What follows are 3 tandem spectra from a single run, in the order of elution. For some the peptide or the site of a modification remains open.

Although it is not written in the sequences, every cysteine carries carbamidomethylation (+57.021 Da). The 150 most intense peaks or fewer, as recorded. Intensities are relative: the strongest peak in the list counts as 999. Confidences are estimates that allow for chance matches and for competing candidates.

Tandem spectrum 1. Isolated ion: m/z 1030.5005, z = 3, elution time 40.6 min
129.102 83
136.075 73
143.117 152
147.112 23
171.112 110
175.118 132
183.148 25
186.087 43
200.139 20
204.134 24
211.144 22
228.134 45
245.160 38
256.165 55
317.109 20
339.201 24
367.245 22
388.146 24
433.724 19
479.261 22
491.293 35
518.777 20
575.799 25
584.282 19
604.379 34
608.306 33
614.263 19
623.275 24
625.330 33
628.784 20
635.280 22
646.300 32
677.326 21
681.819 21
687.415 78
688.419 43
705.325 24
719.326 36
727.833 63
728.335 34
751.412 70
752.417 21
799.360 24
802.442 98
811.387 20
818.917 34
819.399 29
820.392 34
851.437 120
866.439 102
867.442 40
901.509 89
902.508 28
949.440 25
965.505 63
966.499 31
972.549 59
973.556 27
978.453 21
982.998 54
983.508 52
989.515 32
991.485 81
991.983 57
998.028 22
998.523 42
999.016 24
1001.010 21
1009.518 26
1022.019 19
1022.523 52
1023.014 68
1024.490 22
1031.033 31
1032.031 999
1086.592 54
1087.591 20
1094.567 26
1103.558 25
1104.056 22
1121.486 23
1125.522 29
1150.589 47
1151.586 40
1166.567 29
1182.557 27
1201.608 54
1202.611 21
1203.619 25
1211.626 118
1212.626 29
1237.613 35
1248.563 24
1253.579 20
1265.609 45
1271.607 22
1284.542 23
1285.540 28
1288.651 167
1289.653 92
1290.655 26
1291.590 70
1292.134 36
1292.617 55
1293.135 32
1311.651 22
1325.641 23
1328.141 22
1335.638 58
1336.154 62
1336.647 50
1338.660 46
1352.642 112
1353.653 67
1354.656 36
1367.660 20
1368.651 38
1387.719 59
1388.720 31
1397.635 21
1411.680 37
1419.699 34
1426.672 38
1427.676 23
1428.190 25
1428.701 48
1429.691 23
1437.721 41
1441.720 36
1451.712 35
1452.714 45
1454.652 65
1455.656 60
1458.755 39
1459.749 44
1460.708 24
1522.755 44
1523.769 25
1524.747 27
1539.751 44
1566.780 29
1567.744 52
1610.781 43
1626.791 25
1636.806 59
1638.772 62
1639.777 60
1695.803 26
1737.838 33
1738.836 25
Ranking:
* GIGQSFTEGREEYIAVSDNAVDM[Oxidation]LSTKR (0.99)
Chemical formula: C130H209N37O48S
Bonds covered: 18 of 27
Residues whose order the peaks leave open: G1-I2, S5-E8, G9-E12, S25-K27
Assignments:
| m/z | ion |
|---|---|
| 1288.651 | y12-64 |
| 143.117 | a2 |
| 175.118 | y1 |
| 1352.642 | y12 |
| 171.112 | b2 |
| 866.439 | y7 |
| 802.442 | y7-64 |
| 1289.653 | y12-64 iso1 |
| 901.509 | y8-64 |
| 687.415 | y6-64 |
| 136.075 | imm(Y) |
| 1291.590 | b12 |
| 751.412 | y6 |
| 1353.653 | y12 iso1 |
| 1454.652 | b13 |
| 965.505 | y8 |
| 727.833 | b13^2+ |
| 1638.772 | b15 |
| 1455.656 | b13 iso1 |
| 1639.777 | b15 iso1 |
| 972.549 | y9-64 |
| 1387.719 | y13-64 |
| 1086.592 | y10-64 |
| 1201.608 | y11-64 |
| 1567.744 | b14 |
| 1150.589 | y10 |
| 1265.609 | y11 |
| 228.134 | b3 |
| 1452.714 | y13 iso1 |
| 1539.751 | a14 |
| 1459.749 | y14-64 iso1 |
| 1522.755 | y14 |
| 688.419 | y6-64 iso1 |
| 1610.781 | a15 |
| 867.442 | y7 iso1 |
| 1151.586 | y10 iso1 |
| 1458.755 | y14-64 |
| 719.326 | b13-17^2+ |
| 1354.656 | y12 iso2 |
| 491.293 | y4 |
| 1451.712 | y13 |
| 820.392 | b8 |
| 604.379 | y5 |
| 728.335 | b13^2+ iso1 |
| 1737.838 | b16 |
| 646.300 | b12^2+ |
| 1388.720 | y13-64 iso1 |
| 902.508 | y8-64 iso1 |
| 973.556 | y9-64 iso1 |
| 1290.655 | y12-64 iso2 |
| 1738.836 | b16 iso1 |
| 575.799 | y10^2+ |
| 1523.769 | y14 iso1 |
| 1203.619 | y11-64 iso2 |
| 388.146 | int(SDNA) |
| 1024.490 | precursor-18^3+ |
| 1202.611 | y11-64 iso1 |
| 752.417 | y6 iso1 |
| 1367.660 | y24^2+ |
| 200.139 | a3 |
| 518.777 | y9^2+ |
| 811.387 | b15-17^2+ |
| 317.109 | int(SDN) |
| 1087.591 | y10-64 iso1 |
| 433.724 | y7^2+ |

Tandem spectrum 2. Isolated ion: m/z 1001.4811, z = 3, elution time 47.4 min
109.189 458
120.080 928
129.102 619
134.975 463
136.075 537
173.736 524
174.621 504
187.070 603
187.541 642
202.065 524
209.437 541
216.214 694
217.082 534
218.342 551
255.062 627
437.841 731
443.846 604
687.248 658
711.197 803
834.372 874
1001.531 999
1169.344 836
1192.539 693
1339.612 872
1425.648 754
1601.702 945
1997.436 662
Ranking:
* TDTLSNNGKPFIIDFFATWCKPCNR (0.60)
Assignments:
| m/z | ion |
|---|---|
| 1601.702 | y12 |
| 120.080 | imm(F) |
| 834.372 | y6 |
| 1339.612 | y10 |
| 1192.539 | y9 |
| 217.082 | b2 |

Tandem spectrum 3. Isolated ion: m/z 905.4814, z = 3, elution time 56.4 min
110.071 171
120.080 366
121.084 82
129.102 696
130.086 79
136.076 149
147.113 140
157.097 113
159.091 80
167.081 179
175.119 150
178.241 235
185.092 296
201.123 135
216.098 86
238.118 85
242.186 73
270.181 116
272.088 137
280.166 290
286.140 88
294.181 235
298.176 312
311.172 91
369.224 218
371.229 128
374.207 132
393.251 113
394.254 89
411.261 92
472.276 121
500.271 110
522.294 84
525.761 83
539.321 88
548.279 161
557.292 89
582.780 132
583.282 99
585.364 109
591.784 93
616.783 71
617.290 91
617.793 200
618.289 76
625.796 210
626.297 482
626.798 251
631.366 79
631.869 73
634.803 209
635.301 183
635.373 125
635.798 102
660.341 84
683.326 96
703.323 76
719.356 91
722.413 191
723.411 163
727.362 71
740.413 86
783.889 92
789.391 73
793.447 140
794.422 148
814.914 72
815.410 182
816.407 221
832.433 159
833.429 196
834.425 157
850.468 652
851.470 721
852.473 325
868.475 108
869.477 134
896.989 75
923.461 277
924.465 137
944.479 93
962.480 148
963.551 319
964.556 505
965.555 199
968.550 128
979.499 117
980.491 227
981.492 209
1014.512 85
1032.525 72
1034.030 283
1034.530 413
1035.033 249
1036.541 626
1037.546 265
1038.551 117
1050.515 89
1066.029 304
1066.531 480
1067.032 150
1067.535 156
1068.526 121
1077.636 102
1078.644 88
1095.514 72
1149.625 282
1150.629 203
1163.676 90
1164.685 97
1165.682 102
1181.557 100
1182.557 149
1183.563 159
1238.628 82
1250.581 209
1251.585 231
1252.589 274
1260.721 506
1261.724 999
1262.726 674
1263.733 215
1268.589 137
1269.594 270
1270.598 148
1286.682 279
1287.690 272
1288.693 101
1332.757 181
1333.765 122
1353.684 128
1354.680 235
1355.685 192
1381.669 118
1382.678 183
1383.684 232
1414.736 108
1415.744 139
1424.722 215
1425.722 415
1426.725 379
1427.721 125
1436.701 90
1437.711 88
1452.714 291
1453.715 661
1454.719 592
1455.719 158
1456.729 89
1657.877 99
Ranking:
* IKETLPM[Oxidation]TKEIQHIIEFVQASSR (0.90)
Chemical formula: C120H200N32O37S
Bonds covered: 12 of 22
Residues whose order the peaks leave open: I1-K2, P6-I11, F17-V18, Q19-S22
Assignments:
| m/z | ion |
|---|---|
| 1036.541 | y9 |
| 120.080 | imm(F) |
| 1149.625 | y10 |
| 1286.682 | y11 |
| 923.461 | y8 |
| 1287.690 | y11 iso1 |
| 1037.546 | y9 iso1 |
| 1150.629 | y10 iso1 |
| 110.071 | imm(H) |
| 548.279 | y5 |
| 175.119 | y1 |
| 794.422 | y7 |
| 1415.744 | y12 iso1 |
| 924.465 | y8 iso1 |
| 371.229 | b3 |
| 472.276 | b4 |
| 1038.551 | y9 iso2 |
| 585.364 | b5 |
| 1414.736 | y12 |
| 1288.693 | y11 iso2 |
| 121.084 | imm(F) iso1 |
| 242.186 | b2 |
Probably mixed in: QSSRPYLFSNSLAPSIIGASLEVFK/3 at m/z 904.48, with y1 147.113, b2 216.098, y2 294.181, y3 393.251, y4 522.294, y5 635.373, y7 793.447, b7 832.433, y8 850.468, y9 963.551, b8 979.499, b9 1066.531, y12 1260.721

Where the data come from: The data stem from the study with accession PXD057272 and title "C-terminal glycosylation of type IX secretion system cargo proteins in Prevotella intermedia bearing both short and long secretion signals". The origin of the sample is Prevotella intermedia ATCC 25611 = DSM 20706. Experimental condition: strain: ATCC 25611; medium: brain-heart infusion and tryptic soy broth with hemin, vitamin K and cysteine; time: 24 h growth. Proteins were digested with trypsin. Analysis was carried out on Orbitrap Fusion Lumos.